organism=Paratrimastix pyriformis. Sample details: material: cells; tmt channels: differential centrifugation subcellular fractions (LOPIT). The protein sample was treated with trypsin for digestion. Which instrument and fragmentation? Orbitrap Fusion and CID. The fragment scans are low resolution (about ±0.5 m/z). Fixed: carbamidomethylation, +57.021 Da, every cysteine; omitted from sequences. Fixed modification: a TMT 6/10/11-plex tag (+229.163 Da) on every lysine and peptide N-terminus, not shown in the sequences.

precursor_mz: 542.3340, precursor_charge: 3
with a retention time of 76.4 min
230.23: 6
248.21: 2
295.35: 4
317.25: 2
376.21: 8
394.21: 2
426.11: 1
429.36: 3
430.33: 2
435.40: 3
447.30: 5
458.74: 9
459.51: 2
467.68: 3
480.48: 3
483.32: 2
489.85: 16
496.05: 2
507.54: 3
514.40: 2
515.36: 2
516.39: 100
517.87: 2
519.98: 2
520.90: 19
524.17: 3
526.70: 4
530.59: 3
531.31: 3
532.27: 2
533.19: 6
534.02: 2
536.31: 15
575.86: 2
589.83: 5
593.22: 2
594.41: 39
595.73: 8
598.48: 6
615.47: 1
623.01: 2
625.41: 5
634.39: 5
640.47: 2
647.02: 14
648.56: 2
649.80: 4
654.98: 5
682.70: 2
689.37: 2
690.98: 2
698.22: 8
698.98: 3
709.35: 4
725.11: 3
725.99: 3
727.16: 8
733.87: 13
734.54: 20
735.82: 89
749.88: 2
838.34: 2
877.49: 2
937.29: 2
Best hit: SIKEDFAK
Confidence: confident, 99%
Could also be: none in contention
Modifications: only the fixed ones
Formula: C66[13C]12H128N13[15N]3O20
Calculated monoisotopic mass: 1623.9804 Da
Backbone bonds with an ion: 6 of 7
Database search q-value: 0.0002
Source protein: UPF0769 protein C21orf59 (PAPYR_7799, A0ABQ8UFH2)
Location: 141-148
Species: Paratrimastix pyriformis
Order taken from the database: K3-E4
Matched peaks:
516.39: b5^2
594.41: y3
536.31: prec-H2O^3
458.74: b4^2
376.21: y1
598.48: y6^2
654.98: y7^2
625.41: b7^2
447.30: y2
709.35: y4
429.36: y2-H2O